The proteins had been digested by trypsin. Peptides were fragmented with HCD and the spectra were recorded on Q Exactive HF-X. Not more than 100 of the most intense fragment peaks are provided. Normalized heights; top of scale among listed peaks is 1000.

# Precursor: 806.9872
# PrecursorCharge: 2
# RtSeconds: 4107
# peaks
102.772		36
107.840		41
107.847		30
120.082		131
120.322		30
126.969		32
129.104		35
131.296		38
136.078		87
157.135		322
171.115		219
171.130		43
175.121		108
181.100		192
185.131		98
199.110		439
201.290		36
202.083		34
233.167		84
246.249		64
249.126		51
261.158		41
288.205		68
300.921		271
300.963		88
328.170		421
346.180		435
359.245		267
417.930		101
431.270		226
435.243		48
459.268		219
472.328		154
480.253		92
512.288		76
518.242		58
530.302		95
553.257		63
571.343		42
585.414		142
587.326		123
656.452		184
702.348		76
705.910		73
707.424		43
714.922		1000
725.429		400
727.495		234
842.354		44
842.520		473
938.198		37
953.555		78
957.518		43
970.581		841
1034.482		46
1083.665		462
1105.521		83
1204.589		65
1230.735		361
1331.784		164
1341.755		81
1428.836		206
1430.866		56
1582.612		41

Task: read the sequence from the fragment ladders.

The precursor at m/z 806.9872, charge 2+, has a neutral mass of 1611.960 Da.

Take water plus a proton (19.018) as the start and read the y series from the C-terminus:
y1 175.121: +156.103 = R
y2 288.205: +113.084 = L/I
y3 359.245: +71.040 = A
y4 472.328: +113.083 = L/I
y5 585.414: +113.086 = L/I
y6 656.452: +71.038 = A
y7 727.495: +71.043 = A
y8 842.520: +115.025 = D
y9 970.581: +128.061 = Q
y10 1083.665: +113.084 = L/I
y11 1230.735: +147.070 = F
y12 1331.784: +101.049 = T
y13 1428.836: +97.052 = P
Last y ion to whole peptide (MH+): 184.13 = possibly A + L/I (order not shown)

b ladder, read from the N-terminal end, beginning with a proton (1.007):
b2 185.131: +184.124 = possibly A + L/I (order not shown)
b 530.302: +345.171 = a stretch that the mass alone does not identify
b 957.518: +427.216 = a stretch that the mass alone does not identify

So far the sequence reads [184.124]PTFLQDAALLALR, with masses in place of the unread parts. Any L could be I.

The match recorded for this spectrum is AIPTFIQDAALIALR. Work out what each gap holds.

- AI: calculated 184.121, observed 184.124
Whole peptide: calculated 1611.935 Da, measured 1611.960.

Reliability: 99%
Peak identities: 120.082 = imm F, 157.135 = a(2), 171.115 = internal-PT-CO, 175.121 = y(1), 181.100 = internal-PT-H2O, 185.131 = b(2), 199.110 = internal-PT, 249.126 = internal-TF, 288.205 = y(2), 328.170 = internal-PTF-H2O, 346.180 = internal-PTF, 359.245 = y(3), 459.268 = internal-IPTF, 472.328 = y(4), 512.288 = b(5)-H2O, 530.302 = b(5), 585.414 = y(5), 587.326 = internal-PTFIQ, 656.452 = y(6), 705.910 = y(13)-H2O++, 714.922 = y(13)++, 727.495 = y(7), 842.520 = y(8), 953.555 = y(9)-NH3, 957.518 = b(9), 970.581 = y(9), 1083.665 = y(10), 1230.735 = y(11), 1331.784 = y(12), 1428.836 = y(13)